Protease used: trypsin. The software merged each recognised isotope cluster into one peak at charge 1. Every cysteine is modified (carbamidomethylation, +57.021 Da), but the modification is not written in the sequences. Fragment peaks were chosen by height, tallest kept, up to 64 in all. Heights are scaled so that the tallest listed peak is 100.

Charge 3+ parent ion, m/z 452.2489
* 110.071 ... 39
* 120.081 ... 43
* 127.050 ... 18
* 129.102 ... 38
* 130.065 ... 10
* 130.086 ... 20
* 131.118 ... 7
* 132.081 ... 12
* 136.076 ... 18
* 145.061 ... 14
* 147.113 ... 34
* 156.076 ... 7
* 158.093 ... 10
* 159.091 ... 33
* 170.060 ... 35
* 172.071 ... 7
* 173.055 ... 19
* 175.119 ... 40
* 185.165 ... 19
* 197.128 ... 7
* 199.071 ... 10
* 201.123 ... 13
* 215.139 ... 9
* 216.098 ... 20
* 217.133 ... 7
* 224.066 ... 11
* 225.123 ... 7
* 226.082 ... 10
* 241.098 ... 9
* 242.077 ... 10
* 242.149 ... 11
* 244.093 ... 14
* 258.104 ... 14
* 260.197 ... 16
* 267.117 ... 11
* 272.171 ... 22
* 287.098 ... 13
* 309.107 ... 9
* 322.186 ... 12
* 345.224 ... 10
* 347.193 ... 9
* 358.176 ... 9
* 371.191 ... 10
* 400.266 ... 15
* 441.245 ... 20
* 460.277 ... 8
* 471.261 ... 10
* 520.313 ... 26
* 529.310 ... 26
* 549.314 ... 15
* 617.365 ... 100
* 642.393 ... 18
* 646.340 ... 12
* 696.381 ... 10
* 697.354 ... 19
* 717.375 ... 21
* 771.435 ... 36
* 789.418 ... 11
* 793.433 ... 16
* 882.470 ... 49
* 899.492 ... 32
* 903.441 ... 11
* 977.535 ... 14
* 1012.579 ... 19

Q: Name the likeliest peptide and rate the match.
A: NEVIQEIEKPR
Match confidence: high

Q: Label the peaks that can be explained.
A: {"y1": 175.119, "y2": 272.171, "y3": 400.266, "y4": 529.310, "y5": 642.393, "y6": 771.435, "y7": 899.492, "y8": 1012.579, "b2": 244.093, "y1-NH3": 158.093, "y7-NH3": 882.470, "y7-H2O(2+)": 441.245, "b2-H2O": 226.082, "a2": 216.098, "IQE internal": 371.191}

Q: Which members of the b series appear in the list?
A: b2.

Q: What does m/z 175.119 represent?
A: Assignment for m/z 175.119: y1, i.e. the last residue (R), charge 1+.

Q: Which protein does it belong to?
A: Chromobox protein homolog 1-like (LOC118269901, A0A9R0EKV5, Spodoptera frugiperda), residues 147 to 157; the same sequence is also encoded elsewhere (other genes: 1).